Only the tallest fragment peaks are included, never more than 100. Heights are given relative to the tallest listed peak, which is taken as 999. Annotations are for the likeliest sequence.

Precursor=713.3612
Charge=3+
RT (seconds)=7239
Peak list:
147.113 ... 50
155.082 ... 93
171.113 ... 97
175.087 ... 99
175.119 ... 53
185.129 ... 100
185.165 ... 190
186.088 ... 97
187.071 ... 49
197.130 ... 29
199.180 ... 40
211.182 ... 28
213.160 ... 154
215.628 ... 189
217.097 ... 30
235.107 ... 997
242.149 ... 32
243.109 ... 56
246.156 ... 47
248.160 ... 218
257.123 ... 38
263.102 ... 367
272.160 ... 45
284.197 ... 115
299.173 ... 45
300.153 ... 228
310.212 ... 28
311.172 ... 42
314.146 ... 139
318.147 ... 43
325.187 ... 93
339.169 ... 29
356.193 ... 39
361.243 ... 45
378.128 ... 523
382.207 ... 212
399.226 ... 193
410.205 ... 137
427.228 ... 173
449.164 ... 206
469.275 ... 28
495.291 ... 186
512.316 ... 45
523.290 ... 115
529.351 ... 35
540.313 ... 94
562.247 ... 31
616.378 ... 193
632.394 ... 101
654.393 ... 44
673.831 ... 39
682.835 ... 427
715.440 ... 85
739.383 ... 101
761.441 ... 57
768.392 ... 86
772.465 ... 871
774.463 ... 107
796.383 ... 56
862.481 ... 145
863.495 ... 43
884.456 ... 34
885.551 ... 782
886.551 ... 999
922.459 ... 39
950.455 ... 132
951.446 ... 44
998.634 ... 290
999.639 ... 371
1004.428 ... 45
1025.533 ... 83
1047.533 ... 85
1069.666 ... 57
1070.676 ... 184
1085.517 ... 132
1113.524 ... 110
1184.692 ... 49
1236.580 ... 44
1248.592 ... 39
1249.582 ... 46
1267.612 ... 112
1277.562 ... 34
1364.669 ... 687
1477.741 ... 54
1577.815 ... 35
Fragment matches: -
Possible identities: no reliable match
Observed mass: 2137.062 Da

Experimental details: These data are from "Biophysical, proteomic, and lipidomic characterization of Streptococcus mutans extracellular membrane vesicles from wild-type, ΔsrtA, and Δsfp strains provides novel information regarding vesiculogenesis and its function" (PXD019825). The material is from Streptococcus mutans serotype C. Sample conditions: material: cytoplasmic membrane; medium: Terleckyj defined medium; genotype: srtA deletion. Digested with trypsin. Measured on Q Exactive HF.